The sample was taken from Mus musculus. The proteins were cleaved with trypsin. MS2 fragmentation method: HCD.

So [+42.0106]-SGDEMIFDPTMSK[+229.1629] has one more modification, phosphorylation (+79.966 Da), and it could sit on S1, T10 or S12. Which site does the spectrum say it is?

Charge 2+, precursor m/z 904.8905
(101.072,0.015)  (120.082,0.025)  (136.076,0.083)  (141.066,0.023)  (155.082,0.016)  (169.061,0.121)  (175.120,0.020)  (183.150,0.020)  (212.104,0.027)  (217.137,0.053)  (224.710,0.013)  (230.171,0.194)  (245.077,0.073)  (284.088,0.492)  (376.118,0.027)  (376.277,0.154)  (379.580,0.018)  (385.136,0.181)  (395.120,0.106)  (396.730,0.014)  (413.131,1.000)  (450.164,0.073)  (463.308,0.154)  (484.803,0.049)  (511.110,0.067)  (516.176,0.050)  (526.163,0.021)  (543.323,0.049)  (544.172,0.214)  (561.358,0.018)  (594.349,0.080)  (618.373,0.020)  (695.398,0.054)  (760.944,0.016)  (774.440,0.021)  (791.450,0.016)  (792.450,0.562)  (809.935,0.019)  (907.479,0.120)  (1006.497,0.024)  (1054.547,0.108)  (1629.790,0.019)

The ions y5 at 792.450, y6 at 907.479 and y7 at 1054.547 fit S1 and not T10. Evidence: y2 at 463.308, y5 at 792.450 and y6 at 907.479. Fits S1. Does not fit S12. Site = S1; peptide = [+42.0106]-S[+79.9663]GDEMIFDPTMSK[+229.1629].

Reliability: 99%
Fragment assignments: 120.082 imm F | 169.061 b2-H3PO4 | 230.171 whole tag | 245.077 internal-DE | 284.088 b3-H3PO4 | 376.118 internal-DEM | 376.277 y1 | 413.131 b4-H3PO4 | 463.308 y2 | 511.110 b4 | 544.172 b5-H3PO4 | 594.349 y3 | 695.398 y4 | 774.440 y5-H2O | 792.450 y5 | 907.479 y6 | 1054.547 y7